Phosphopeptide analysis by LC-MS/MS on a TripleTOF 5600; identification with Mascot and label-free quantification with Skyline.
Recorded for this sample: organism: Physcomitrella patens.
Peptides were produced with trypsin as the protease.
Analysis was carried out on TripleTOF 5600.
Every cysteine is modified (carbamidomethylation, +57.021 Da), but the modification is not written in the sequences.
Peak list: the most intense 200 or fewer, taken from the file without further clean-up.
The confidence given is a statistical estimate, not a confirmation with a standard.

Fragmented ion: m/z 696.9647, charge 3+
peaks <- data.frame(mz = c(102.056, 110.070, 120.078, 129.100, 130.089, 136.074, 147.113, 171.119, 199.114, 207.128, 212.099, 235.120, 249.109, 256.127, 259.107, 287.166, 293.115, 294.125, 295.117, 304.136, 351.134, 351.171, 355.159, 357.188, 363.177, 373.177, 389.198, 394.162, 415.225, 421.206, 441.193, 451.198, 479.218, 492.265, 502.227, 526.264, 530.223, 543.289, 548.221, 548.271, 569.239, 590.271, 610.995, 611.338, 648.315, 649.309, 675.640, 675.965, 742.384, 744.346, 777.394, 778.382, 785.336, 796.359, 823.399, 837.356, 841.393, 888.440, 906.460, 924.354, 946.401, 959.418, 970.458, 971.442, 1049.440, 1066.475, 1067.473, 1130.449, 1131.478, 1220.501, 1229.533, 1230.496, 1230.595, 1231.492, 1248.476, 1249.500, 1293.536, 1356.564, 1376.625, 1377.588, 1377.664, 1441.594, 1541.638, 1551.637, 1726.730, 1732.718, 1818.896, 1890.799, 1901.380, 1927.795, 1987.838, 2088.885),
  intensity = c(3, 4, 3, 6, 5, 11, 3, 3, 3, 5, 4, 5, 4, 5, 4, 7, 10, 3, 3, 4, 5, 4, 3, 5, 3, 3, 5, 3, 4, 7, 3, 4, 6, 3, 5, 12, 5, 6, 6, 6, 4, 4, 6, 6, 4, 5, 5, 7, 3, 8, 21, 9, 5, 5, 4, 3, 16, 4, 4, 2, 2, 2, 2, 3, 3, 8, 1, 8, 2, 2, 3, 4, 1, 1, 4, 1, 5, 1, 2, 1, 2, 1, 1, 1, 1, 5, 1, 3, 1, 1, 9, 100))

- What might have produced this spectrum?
  TPGTYEFYCEPHQGAGM(ox)K (99%)

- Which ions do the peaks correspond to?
  precursor	2088.89
y8	841.39
imm(Y)	136.07
y17	1987.84
y10-64	1066.48
y7	744.35
y8(2+)	421.21
y6-64	543.29
b5-18	502.23
y14	1732.72
y1-17	130.09
b3	256.13
y13(2+)	785.34
y11	1293.54
b7	796.36
y6-17	590.27
imm(H)	110.07
b10	1248.48
b10-18	1230.50
y3	351.17
y16	1890.80
imm(F)	120.08
PHQ internal	363.18
TYE internal	394.16
imm(E)	102.06
y1	147.11
y11-64	1229.53
y9	970.46
b8	959.42
a10	1220.50
y13-18	1551.64
b10-18 iso1	1231.49
y10-64 iso1	1067.47

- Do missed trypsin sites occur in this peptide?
  No site was missed.